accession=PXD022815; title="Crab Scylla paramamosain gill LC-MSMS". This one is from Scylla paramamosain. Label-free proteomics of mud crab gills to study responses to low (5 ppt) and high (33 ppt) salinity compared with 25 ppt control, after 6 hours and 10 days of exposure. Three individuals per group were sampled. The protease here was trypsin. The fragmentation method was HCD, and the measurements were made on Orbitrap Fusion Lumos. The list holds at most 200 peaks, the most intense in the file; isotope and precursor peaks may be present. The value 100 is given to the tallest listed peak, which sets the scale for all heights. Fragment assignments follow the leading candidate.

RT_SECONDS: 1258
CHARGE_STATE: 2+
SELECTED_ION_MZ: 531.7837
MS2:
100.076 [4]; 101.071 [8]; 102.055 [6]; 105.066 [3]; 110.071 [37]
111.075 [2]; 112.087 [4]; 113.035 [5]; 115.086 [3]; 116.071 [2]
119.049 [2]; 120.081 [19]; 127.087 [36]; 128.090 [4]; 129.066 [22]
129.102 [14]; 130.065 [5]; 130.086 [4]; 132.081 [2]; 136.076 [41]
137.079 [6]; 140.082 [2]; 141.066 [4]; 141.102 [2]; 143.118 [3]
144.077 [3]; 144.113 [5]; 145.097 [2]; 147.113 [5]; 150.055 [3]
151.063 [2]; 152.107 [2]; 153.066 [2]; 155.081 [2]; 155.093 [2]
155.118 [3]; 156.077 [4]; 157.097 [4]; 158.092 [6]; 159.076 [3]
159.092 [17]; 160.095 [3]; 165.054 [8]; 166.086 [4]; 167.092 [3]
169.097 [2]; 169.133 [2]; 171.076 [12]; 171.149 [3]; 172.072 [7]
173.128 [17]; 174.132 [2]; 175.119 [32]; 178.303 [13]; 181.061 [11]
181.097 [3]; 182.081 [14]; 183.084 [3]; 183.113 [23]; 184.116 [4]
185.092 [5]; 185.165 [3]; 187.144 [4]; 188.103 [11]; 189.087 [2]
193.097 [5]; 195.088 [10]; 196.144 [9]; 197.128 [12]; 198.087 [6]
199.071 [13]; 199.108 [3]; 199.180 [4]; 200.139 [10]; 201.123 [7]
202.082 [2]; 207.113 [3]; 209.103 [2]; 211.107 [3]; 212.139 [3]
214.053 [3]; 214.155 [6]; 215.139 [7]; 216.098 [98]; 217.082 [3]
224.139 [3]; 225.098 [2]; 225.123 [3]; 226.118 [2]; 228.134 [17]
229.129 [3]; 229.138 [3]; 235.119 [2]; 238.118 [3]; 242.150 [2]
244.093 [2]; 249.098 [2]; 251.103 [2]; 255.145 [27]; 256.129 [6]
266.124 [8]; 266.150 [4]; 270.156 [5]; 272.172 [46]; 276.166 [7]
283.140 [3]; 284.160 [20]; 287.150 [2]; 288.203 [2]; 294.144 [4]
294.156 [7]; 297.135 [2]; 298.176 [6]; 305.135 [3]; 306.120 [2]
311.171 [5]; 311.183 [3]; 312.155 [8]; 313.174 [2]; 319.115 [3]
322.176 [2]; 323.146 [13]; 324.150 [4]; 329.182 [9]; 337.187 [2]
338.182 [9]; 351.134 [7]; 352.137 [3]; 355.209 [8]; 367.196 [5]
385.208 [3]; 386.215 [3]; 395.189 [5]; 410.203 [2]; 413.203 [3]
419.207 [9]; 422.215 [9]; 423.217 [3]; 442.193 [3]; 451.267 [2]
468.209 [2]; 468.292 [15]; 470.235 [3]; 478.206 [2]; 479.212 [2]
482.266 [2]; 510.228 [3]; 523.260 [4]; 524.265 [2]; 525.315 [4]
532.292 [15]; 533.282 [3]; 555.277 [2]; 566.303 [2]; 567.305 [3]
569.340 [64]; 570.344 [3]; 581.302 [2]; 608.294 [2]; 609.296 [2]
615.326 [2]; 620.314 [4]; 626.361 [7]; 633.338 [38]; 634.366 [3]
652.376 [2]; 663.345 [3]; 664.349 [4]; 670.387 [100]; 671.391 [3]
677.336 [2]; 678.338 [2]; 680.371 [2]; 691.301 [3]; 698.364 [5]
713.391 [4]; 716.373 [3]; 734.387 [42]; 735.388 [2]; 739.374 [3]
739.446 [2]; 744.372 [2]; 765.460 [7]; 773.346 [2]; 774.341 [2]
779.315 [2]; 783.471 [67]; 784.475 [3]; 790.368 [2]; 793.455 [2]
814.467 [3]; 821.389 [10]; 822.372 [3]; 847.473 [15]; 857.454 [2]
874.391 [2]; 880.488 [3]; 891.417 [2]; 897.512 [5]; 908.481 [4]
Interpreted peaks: {"175.119": "y1", "272.172": "y2", "419.207": "y3", "633.338": "y5", "734.387": "y6", "847.473": "y7", "216.098": "b2", "329.182": "b3", "158.092": "y1-NH3", "255.145": "y2-NH3", "355.209": "y3-CH4SO", "468.292": "y4-CH4SO", "569.340": "y5-CH4SO", "615.326": "y5-H2O", "670.387": "y6-CH4SO", "716.373": "y6-H2O", "783.471": "y7-CH4SO", "897.512": "y8-CH4SO", "198.087": "b2-H2O", "199.071": "b2-NH3", "311.171": "b3-H2O", "312.155": "b3-NH3", "413.203": "b4-NH3", "188.103": "a2", "112.087": "imm R-NH3", "570.344": "y5-CH4SO 13C", "671.391": "y6-CH4SO 13C", "735.388": "y6 13C", "784.475": "y7-CH4SO 13C"}
Proposed sequence: TNLTTLM(ox)PR
P(correct): 99%
Other possibilities: none close
Modified residues: oxidation on M7
Calculated mass: 1061.5539 Da
Precursor mass error: -1.0 ppm
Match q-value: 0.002
Measured neutral mass: 1061.553 Da
Cleavage: one end was not made by the enzyme
Order not fixed by the main ion series: T1-N2, T5-L6